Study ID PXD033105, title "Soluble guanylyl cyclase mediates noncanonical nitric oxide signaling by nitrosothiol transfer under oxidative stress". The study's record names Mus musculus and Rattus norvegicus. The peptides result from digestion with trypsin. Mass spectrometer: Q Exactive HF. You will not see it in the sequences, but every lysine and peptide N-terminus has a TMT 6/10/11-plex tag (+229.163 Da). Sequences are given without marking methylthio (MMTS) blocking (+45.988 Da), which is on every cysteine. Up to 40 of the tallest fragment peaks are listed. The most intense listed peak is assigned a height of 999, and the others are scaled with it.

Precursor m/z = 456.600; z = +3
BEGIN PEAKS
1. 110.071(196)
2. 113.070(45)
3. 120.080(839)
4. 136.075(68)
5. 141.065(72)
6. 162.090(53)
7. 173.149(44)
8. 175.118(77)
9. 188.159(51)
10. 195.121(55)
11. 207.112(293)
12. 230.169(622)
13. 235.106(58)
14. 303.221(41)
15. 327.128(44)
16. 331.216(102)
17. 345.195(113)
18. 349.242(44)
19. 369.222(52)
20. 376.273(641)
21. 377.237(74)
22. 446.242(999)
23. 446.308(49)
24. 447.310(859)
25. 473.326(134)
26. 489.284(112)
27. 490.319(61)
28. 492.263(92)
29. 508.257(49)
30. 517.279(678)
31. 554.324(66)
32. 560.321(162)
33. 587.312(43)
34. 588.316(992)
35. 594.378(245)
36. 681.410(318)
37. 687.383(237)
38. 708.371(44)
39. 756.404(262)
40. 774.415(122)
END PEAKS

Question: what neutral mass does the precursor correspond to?
The expression (m/z − 1.00728) × 3 evaluates to 1366.778 Da.

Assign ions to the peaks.
376.273  y1 +K
447.310  y2 +A
594.378  y3 +F
681.410  y4 +S
331.216  b1 +T
446.242  b2 +D
517.279  b3 +A
588.316  b4 +A
687.383  b5 +V
774.415  b6 +S
756.404  b6-18
303.221  a1
489.284  a3
560.321  a4
207.112  int. SF-28
235.106  int. SF
120.080  immonium F
230.169  cleaved tag

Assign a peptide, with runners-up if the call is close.
#1 TDAAVSFAK | firm

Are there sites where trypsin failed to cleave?
It has none.

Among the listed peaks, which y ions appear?
y1, y2, y3 and y4.

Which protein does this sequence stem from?
ADP/ATP translocase 2 (Slc25a5, P51881, Mus musculus), residues 2 to 10; number of other genes with the same peptide: 2.